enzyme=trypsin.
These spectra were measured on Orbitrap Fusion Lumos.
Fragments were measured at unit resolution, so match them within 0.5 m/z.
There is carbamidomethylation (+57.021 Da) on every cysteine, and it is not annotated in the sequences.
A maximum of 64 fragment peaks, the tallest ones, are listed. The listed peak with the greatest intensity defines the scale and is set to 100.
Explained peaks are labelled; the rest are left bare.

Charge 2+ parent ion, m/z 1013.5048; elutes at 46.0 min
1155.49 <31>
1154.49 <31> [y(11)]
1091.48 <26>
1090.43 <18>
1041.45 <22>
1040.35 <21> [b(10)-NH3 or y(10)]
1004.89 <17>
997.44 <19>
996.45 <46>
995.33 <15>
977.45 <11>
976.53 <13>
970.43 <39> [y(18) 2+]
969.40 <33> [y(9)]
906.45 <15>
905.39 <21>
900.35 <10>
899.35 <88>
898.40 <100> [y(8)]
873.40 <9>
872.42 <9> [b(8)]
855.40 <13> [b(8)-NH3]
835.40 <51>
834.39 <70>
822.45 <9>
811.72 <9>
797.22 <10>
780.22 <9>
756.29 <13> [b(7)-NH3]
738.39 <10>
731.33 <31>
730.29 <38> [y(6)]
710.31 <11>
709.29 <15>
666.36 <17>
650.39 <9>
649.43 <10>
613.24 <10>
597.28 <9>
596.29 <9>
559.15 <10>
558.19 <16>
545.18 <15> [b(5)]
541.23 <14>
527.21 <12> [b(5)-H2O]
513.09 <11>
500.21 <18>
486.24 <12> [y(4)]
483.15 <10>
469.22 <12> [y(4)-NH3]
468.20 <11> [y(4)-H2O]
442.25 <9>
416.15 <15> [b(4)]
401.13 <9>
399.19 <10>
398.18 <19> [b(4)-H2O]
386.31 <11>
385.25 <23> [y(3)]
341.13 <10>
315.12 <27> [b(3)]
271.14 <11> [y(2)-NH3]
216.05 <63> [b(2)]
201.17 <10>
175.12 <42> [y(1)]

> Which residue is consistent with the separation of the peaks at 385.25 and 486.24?
Measured gap 100.99 versus residue mass 101.05: a match to threonine (T).

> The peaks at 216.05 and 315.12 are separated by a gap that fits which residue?
The distance between the peaks is 99.07, which fits the residue mass of valine (V), 99.07.

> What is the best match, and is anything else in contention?
SQVTENNVNAAPAPM[Oxidation]TPLR
Estimated confidence: 99%

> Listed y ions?
y1, y3, y4, y6, y8, y9, y11 and y18.

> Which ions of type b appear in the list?
b2, b3, b4, b5 and b8.

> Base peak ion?
Assignment for m/z 898.40: y(8), i.e. the last 8 residues (PAPMTPLR), charge 1+.

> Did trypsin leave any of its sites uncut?
Zero.